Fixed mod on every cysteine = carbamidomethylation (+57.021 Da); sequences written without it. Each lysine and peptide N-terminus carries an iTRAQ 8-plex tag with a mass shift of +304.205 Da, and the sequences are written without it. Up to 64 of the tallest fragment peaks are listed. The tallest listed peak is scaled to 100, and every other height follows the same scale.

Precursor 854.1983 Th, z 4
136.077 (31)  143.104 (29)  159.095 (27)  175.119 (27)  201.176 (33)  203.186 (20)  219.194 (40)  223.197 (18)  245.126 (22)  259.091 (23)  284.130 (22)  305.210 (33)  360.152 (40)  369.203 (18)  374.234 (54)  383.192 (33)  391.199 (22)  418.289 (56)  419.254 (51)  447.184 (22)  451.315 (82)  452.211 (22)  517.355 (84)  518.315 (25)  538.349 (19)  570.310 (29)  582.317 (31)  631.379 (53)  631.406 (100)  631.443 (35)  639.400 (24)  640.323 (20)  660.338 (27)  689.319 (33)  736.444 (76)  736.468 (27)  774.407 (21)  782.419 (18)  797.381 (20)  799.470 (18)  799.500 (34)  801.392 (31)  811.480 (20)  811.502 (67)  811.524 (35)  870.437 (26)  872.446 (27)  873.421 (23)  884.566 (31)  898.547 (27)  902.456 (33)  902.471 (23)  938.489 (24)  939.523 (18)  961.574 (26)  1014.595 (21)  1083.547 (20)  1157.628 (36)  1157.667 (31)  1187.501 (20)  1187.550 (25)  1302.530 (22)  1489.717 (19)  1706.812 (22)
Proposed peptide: NVIPGVESGIMSSVPFDSLELSDPTSK
Certainty: 90%
Mods: only the fixed ones | Formula: C136[13C]14H245N35[15N]2O50S | Monoisotopic mass: 3412.7897 Da | Error: -7.5 ppm | Matched intensity: 32% | From protein: ATP-dependent RNA helicase (Ahy_B10g105140, A0A444X7D1) | Protein's organism: Arachis hypogaea | Measured neutral mass: 3412.764 Da | Order not shown by the fragments: P4-V6, E7-G9, I10-V14, P15-L21, S22-D23
Ion assignments:
* 631.41 = b3
* 451.32 = y1
* 736.44 = y4
* 419.25 = b1
* 360.15 = PFD internal
* 1157.63 = b9
* 305.21 = cleaved tag
* 383.19 = PGVE internal
* 884.57 = b6
* 582.32 = y8-NH3²⁺
* 870.44 = y13²⁺
* 518.32 = b2
* 639.40 = y3
* 938.49 = y6
* 447.18 = PFDS internal
* 538.35 = y2

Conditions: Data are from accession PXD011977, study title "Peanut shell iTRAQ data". Origin (species): Arachis hypogaea. The protease used was trypsin. Analysis was carried out on TripleTOF 5600.